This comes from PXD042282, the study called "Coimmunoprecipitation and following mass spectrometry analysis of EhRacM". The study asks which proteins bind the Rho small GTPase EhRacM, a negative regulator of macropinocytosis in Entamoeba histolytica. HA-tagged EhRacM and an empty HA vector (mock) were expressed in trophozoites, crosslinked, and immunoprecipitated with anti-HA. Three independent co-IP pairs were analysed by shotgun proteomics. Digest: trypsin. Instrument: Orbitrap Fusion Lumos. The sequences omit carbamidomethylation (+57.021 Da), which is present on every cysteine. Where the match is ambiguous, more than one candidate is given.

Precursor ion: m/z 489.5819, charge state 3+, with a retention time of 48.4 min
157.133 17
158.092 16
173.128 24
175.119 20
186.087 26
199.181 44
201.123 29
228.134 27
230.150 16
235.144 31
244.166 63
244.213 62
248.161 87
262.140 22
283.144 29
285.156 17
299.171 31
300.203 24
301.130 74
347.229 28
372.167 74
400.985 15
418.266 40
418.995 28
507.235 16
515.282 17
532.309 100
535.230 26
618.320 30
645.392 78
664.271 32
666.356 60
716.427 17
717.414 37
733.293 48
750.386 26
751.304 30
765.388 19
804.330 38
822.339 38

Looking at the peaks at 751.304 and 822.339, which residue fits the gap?
The gap is 71.035, which matches alanine (A), residue mass 71.037.

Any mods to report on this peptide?
No modifications to list.

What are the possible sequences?
1. YHAYESALNAVTK, 99%

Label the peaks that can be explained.
mz,ion
158.092,NA-CO internal
186.087,NA internal
201.123,y4-NH3^2
228.134,LN internal
230.150,y2-H2O
248.161,y2
285.156,NAV internal
299.171,ALN internal
301.130,b2
347.229,y3
372.167,b3
418.266,y4
507.235,a4
515.282,y5-NH3
532.309,y5
535.230,b4
645.392,y6
664.271,b5
716.427,y7
733.293,b6-H2O
751.304,b6
804.330,b7-H2O
822.339,b7

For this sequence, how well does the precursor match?
Using the theoretical m/z of 489.5807, one obtains an error of +2.5 ppm.

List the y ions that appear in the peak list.
y2, y3, y4, y5, y6 and y7.

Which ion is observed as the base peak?
m/z 532.309, ion y5, the last 5 residues (NAVTK), charge 1+.